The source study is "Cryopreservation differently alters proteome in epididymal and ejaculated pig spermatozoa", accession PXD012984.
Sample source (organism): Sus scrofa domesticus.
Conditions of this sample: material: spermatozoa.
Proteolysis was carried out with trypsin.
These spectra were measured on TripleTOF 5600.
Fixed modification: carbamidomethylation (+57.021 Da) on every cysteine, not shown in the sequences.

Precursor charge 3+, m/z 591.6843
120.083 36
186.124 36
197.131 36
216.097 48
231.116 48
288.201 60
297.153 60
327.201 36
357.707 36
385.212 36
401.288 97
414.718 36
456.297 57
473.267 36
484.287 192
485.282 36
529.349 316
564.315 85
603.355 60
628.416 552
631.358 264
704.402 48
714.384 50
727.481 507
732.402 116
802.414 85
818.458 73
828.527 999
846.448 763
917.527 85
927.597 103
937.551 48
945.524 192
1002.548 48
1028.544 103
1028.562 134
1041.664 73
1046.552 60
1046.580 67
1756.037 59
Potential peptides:
1. RDIVFTNVTVVQLLR (prob. 0.99)
Monoisotopic mass: 1772.0309 Da
Precursor mass error: +0.1 ppm
Precursor neutral mass: 1772.031 Da
Order not shown by the fragments: R1-I3, L14-R15
Fragment matches: y2 = 288.201; y3 = 401.288; y4 = 529.349; y5 = 628.416; y6 = 727.481; y7 = 828.527; y8 = 927.597; b3 = 385.212; b4 = 484.287; b5 = 631.358; b6 = 732.402; b7 = 846.448; b8 = 945.524; b8(2+) = 473.267; b9 = 1046.552; b6-H2O = 714.384; b7-H2O(2+) = 414.718; b9-H2O = 1028.544; b10-H2O(2+) = 564.315; int(TN) = 216.097; int(VVQ) = 327.201; imm(F) = 120.083